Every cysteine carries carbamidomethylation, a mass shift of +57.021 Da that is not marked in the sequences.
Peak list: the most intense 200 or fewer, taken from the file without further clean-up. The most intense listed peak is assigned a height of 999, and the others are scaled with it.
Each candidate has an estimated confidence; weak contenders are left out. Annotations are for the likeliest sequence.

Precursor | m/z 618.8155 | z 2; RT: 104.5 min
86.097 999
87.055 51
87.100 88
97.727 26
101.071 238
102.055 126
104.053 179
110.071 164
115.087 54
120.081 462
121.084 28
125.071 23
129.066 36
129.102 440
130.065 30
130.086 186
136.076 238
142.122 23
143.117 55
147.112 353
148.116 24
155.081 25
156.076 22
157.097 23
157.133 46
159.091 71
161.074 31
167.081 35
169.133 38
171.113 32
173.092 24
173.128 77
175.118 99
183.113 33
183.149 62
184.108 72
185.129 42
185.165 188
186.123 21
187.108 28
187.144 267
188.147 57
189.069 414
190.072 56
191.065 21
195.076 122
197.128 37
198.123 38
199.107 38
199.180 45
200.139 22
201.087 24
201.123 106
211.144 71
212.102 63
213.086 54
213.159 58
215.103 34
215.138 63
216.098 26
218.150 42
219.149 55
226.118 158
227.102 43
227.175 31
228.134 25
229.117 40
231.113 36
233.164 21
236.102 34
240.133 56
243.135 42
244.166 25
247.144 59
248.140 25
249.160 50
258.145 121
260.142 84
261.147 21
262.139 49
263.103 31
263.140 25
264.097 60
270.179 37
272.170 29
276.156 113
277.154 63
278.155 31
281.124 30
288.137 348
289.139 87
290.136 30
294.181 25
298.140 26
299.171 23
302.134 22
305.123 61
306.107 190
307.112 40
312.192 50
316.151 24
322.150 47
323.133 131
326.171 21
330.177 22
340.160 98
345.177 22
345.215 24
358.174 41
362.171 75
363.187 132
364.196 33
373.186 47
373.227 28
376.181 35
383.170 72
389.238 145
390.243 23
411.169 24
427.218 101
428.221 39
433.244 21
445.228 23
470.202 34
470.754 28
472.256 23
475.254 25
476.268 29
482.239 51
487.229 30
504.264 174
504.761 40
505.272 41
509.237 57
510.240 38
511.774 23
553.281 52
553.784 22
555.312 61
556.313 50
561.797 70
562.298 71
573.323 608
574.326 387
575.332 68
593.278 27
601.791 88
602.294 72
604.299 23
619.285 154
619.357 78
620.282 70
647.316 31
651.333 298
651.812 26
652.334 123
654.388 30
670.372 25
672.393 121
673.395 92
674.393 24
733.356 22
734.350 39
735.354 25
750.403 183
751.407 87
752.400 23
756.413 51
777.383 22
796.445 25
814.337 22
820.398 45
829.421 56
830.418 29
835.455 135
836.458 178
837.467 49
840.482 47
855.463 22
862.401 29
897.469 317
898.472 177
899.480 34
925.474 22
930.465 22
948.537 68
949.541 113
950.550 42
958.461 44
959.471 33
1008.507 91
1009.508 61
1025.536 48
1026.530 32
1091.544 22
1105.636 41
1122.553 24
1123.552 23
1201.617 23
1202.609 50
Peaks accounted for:
147.112	y1
276.156	y2
389.238	y3
504.264	y4
651.333	y5
326.171	y5 2+
750.403	y6
897.469	y7
1025.536	y8
561.797	y9 2+
212.102	b2
340.160	b3
487.229	b4
733.356	b6
129.102	y1-H2O
130.086	y1-NH3
258.145	y2-H2O
1008.507	y8-NH3
553.281	y9-NH3 2+
195.076	b2-NH3
322.150	b3-H2O
323.133	b3-NH3
470.202	b4-NH3
87.055	a1
184.108	a2
362.171	internal VFD
373.186	internal PQF
472.256	internal PQFV
475.254	internal VFDI
509.237	internal FVFD
734.350	internal PQFVFD
86.097	imm(L/I)
101.071	imm(Q)
102.055	imm(E)
120.081	imm(F)
87.100	imm(L/I) iso1
121.084	imm(F) iso1
148.116	y1 iso1
390.243	y3 iso1
505.272	y4 iso1
510.240	internal FVFD iso1
553.784	y9-NH3 2+ iso1
562.298	y9 2+ iso1
652.334	y5 iso1
735.354	internal PQFVFD iso1
751.407	y6 iso1
898.472	y7 iso1
899.480	y7 iso2
1009.508	y8-NH3 iso1
1026.530	y8 iso1
Peptide call: NPQFVFDIEK (secure)
Modifications: none
Calculated monoisotopic mass: 1235.6186 Da
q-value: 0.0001
Protein: Plexin-D1 (Plxnd1, Q3UH93)
Position in protein: 1778-1787
Species: Mus musculus
Residues the ladder does not order: none

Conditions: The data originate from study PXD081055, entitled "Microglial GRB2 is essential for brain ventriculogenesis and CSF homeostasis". Sample organism: Mus musculus. The study asks how loss of the adaptor protein GRB2 in microglia affects brain development and cerebrospinal fluid homeostasis. Whole brains from control (Grb2 fl/fl) mice and hydrocephalic mice with microglia-specific Grb2 deletion (Cx3cr1-Cre Grb2 fl/fl) were compared by label-free proteomics. Recorded for this sample: material: whole brain; genotype: microglia-specific Grb2 knockout (Cx3cr1-Cre Grb2 fl/fl); health: hydrocephalus. The peptides come from proteins digested with trypsin. Acquired on Q Exactive Plus with HCD.